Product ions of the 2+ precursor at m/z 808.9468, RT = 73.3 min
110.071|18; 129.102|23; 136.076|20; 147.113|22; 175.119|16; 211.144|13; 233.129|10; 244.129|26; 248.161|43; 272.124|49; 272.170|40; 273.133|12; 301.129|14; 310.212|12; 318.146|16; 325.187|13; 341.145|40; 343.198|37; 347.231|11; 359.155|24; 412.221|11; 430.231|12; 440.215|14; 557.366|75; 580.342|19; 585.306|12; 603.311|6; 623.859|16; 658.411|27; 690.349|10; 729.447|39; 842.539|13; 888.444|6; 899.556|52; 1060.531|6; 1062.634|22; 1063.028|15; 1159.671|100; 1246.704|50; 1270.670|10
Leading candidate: VN[+0.9840]GVSPYGIATPLVTK
Confidence in the match: confident
Molecular formula: C74H121N17O23
Theoretical neutral mass: 1615.8821 Da
Precursor mass error: -1.9 ppm
Share of listed intensity explained: 75%
Bonds covered: 11 of 15
Stretches of unproven order: V1-G3, P6-Y7, P12-L13
Labelled peaks:
mz,ion
147.113,y1
248.161,y2
347.231,y3
557.366,y5
658.411,y6
729.447,y7
842.539,y8
899.556,y9
1159.671,y11
580.342,y11 2+
1246.704,y12
623.859,y12 2+
272.124,b3
888.444,b9
1060.531,b11
1270.670,b13
129.102,y1-H2O
440.215,b5-H2O
244.129,a3
211.144,int PL
310.212,int PLV
318.146,int PYG
343.198,int GIAT
359.155,int N[+0.9840]GVS
603.311,int PYGIAT
136.076,imm. Y

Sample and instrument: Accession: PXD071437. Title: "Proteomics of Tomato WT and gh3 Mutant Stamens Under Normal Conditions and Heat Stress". This sample is of Solanum lycopersicum origin. Sample conditions: strain: Micro-Tom; material: stamens from 10 mm floral buds. The proteins underwent trypsin digestion. Source instrument: Q Exactive.